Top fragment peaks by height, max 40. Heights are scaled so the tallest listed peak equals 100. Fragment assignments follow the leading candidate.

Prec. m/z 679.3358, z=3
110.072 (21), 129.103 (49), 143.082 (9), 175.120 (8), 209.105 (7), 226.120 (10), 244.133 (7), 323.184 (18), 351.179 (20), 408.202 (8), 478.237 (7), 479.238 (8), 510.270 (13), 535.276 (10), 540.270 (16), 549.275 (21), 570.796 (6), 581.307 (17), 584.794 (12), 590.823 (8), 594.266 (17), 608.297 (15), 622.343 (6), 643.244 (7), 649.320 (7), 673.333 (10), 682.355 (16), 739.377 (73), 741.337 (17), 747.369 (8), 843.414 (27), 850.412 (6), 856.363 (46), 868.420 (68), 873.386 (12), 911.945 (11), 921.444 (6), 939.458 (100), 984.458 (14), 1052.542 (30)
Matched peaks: 175.12 (y1); 510.27 (y4); 581.31 (y5); 682.36 (y6); 739.38 (y7); 868.42 (y8); 939.46 (y9); 1052.54 (y10); 590.82 (y11++); 843.41 (y16++); 911.95 (y17++); 608.30 (y17+++); 143.08 (b2); 351.18 (b4); 408.20 (b5); 479.24 (b6); 594.27 (b7); 741.34 (b8); 856.36 (b9); 984.46 (b10); 549.28 (b11++); 584.79 (b12++); 649.32 (b13++); 850.41 (y8-H2O); 921.44 (y9-H2O); 540.27 (b11-H2O++); 323.18 (a4); 673.33 (parent-H2O+++); 209.11 (internal AH); 110.07 (Imm-H)
Rank 1: AAAHGADFDKLAEGTAFTSR (confident, 99%)
Chemical formula: C88H134N26O30
Precursor mass error: +4.7 ppm
Intensity explained: 84%
Bond coverage: 16 of 19
Protein's organism: Nitratidesulfovibrio vulgaris
Neutral mass: 2034.986 Da

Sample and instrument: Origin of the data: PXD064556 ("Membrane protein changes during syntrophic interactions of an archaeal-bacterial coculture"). The study's record names Nitratidesulfovibrio vulgaris str. Hildenborough and Methanococcus maripaludis S2. Recorded for this sample: material: whole cells; medium: CCMA medium, anaerobic, 37 °C; time: stationary phase. Proteins were proteolysed with trypsin. MS/MS on Orbitrap Exploris 480, fragmentation by HCD.